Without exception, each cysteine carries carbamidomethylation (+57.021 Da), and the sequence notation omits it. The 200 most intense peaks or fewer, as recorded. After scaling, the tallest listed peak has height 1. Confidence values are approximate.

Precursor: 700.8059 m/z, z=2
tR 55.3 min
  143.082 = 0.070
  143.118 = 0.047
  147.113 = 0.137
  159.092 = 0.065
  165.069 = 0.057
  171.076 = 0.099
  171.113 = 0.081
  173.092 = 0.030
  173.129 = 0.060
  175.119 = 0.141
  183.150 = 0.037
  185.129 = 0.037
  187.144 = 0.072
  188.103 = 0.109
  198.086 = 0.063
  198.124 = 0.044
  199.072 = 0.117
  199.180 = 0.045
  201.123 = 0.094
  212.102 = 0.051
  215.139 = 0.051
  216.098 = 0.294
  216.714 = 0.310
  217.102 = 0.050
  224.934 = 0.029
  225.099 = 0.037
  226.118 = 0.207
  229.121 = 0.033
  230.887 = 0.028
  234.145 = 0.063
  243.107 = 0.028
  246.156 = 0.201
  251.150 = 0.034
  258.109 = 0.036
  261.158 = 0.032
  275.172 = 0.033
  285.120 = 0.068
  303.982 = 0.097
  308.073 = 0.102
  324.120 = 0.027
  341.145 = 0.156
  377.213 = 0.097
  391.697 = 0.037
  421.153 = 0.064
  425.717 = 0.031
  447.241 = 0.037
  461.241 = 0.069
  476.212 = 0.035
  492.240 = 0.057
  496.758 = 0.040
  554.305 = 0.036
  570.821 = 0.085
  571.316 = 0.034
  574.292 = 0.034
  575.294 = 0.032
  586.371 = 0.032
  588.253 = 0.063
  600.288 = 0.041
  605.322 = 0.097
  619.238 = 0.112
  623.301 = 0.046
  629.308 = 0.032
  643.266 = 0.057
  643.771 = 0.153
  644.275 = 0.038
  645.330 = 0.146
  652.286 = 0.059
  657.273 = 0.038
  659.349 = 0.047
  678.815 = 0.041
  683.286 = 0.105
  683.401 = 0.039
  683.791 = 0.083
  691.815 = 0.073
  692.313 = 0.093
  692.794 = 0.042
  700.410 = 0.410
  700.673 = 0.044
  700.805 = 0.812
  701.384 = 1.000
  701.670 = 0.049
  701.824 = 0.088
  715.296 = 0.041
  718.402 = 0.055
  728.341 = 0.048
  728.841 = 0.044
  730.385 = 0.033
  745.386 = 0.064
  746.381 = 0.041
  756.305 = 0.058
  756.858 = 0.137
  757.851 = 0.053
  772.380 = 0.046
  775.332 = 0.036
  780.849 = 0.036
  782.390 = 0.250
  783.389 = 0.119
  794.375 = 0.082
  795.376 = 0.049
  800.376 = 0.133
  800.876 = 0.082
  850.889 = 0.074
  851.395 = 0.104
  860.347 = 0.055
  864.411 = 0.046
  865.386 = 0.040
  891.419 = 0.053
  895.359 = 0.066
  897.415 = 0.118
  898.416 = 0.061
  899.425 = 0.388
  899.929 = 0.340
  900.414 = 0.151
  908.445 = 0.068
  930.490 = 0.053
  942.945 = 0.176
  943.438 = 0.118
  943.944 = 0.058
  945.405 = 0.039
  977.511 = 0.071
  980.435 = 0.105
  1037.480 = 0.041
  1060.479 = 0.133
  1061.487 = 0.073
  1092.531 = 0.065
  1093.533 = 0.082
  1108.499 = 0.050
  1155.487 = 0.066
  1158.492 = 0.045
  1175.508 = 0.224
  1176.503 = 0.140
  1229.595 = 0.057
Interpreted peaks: y1 = 147.11, imm(W) = 159.09, y2 = 234.15, b2 = 308.07, b3 = 421.15, p^2 = 700.81, y7 = 794.38, y7 M+1 = 795.38, y9 = 1093.53
Proposed sequence: M[Oxidation]CLWNM[Oxidation]DAISK
Conf.: 90%
Also possible: none
Molecular formula: C58H93N15O19S3 | Theoretical neutral mass: 1399.5934 Da | Precursor mass error: +2.7 ppm | Share of listed intensity explained: 12% | From protein: Hsp90 co-chaperone Cdc37-like 1 (CDC37L1, A6H754) | Protein positions: 123-133 | Organism: Bos taurus | Neutral mass: 1399.597 Da | Stretches of unproven order: M1-C2, N5-I9

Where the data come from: The biological source of the sample is Bos taurus. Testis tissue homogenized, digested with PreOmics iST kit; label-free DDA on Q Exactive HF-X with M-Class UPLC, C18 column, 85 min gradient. Sample details: material: testes parenchyma. Digestion enzyme: trypsin. Fragmentation was done with HCD.